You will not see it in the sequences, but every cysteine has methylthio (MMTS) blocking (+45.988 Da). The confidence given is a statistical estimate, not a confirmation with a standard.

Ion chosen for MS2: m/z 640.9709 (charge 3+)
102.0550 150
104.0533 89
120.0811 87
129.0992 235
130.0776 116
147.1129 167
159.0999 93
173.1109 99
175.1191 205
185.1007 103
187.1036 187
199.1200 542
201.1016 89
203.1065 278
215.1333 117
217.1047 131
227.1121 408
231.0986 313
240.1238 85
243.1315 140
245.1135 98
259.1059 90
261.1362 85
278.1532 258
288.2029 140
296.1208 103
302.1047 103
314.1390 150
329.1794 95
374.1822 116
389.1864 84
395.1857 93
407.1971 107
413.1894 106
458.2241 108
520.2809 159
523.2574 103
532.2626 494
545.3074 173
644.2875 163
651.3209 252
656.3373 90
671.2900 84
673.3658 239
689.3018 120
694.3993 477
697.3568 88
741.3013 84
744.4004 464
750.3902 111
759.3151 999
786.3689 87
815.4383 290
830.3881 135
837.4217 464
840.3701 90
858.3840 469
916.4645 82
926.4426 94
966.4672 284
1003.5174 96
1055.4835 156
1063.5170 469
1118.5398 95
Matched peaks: y(1) (147.1129); y(2) (278.1532); y(3) (407.1971); y(4) (520.2809); y(5) (651.3209); y(6) (750.3902); y(7) (837.4217); y(8) (966.4672); y(9) (1063.5170); y(9)++ (532.2626); b(3) (329.1794); b(4) (458.2241); b(6) (644.2875); b(7) (759.3151); b(8) (858.3840); y(3)-H2O (389.1864); y(9)-H2O++ (523.2574); b(7)-H2O (741.3013); b(8)-H2O (840.3701); a(8) (830.3881); immonium E (102.0550); immonium M (104.0533)
Likeliest peptide: KEAEGEDVPESVMLEMK - 99%
Chemical formula: C80H133N19O31S2 | Calculated mass: 1919.8856 Da | Matched intensity: 43% | Bonds covered: 13 of 16 | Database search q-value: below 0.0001 | Order not shown by the fragments: K1-A3, G5-E6

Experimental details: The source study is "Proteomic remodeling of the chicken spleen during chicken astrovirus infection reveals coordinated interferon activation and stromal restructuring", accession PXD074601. Source organism: Gallus gallus. Digestion of the proteins employed trypsin. The measurements were made on Q Exactive.